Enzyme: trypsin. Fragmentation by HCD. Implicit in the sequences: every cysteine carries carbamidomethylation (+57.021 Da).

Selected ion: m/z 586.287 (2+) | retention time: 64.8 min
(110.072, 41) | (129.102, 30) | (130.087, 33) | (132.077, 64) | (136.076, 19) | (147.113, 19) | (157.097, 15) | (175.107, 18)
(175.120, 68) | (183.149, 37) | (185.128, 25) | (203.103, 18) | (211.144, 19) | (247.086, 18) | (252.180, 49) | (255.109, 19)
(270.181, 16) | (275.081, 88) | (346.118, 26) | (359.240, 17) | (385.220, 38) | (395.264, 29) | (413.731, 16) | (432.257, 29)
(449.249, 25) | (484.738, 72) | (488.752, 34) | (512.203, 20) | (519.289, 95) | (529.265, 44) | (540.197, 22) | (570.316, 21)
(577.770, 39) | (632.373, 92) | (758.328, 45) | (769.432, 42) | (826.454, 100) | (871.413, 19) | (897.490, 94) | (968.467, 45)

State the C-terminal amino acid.
Arginine (R).

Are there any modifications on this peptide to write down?
No, none to report.

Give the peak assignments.
110.072 [immonium H], 175.120 [y(1)], 247.086 [a(2)], 275.081 [b(2)], 346.118 [b(3)], 385.220 [y(7)^2], 413.731 [y(8)^2], 432.257 [y(4)], 449.249 [y(9)^2], 512.203 [a(5)], 519.289 [y(5)], 529.265 [y(10)^2], 540.197 [b(5)], 577.770 [prec-NH3^2], 632.373 [y(6)], 769.432 [y(7)], 826.454 [y(8)], 897.490 [y(9)]

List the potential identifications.
NCAGHLSGSLR - high

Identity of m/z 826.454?
The peak at m/z 826.454 is y(8): the last 8 residues (GHLSGSLR), charge 1+.

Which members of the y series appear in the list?
y1, y4, y5, y6, y7, y8, y9 and y10.

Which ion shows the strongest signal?
m/z 826.454, ion y(8), the last 8 residues (GHLSGSLR), charge 1+.

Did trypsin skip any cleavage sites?
The peptide contains none.